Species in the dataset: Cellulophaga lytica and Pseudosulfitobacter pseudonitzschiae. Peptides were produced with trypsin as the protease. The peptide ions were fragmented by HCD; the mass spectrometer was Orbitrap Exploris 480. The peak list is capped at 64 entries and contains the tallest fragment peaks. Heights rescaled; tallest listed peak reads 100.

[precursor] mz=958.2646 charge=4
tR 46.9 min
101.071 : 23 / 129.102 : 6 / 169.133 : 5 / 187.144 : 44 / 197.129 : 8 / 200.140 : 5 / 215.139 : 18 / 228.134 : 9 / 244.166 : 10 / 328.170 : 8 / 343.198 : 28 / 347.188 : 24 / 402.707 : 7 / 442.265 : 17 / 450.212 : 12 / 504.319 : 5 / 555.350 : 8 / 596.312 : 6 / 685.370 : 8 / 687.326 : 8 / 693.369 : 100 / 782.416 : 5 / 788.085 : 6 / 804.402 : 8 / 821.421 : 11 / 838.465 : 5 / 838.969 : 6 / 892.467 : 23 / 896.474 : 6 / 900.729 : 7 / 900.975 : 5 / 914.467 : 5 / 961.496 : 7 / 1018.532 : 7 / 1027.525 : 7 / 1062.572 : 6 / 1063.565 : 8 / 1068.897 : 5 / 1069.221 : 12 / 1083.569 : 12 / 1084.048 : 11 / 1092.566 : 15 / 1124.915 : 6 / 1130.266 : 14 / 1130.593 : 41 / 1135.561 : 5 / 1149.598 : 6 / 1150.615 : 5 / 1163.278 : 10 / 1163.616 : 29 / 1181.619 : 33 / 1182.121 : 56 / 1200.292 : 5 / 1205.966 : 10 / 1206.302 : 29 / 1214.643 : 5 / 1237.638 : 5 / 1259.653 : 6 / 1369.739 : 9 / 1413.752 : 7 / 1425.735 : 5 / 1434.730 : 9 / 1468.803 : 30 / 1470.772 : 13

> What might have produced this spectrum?
TLQVLAENLSDKGVPVMLMDLKGDLSGIAQPSAGHPK, probability 99%

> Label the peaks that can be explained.
693.369 is y7, 1182.121 is y23 2+ iso1, 187.144 is a2, 1130.593 is y33 3+ iso1, 1181.619 is y23 2+, 1468.803 is b14, 1163.616 is y34 3+ iso1, 1206.302 is y35 3+ iso1, 343.198 is b3, 347.188 is y7 2+, 892.467 is y9, 101.071 is imm. Q, 215.139 is b2, 442.265 is b4, 1092.566 is y32 3+, 1130.266 is y33 3+, 450.212 is internal-PSAGH, 1083.569 is y21 2+, 821.421 is y8, 1163.278 is y34 3+, 1205.966 is y35 3+, 244.166 is y2, 1434.730 is y15, 228.134 is internal-QV, 1369.739 is b13, 555.350 is b5, 328.170 is internal-PVM, 687.326 is internal-PVMLMD, 685.370 is b13 2+, 804.402 is y8-NH3, 197.129 is b2-H2O, 961.496 is y19 2+, 402.707 is y8-NH3 2+, 129.102 is y1-H2O, 1062.572 is y11, 838.969 is y17 2+ iso1, 596.312 is y6, 1149.598 is y12, 788.085 is y23 3+, 1259.653 is y25 2+, 1068.897 is y31 3+, 838.465 is y17 2+, 200.140 is internal-QV-CO, 1150.615 is b34 3+

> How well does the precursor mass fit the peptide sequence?
m/z (calc) = 958.2602; error = +4.6 ppm.

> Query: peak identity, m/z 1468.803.
mz=1468.803; ion=b14; description=the first 14 residues (TLQVLAENLSDKGV), charge 1+

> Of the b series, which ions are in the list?
b2, b3, b4, b5, b13, b14 and b34.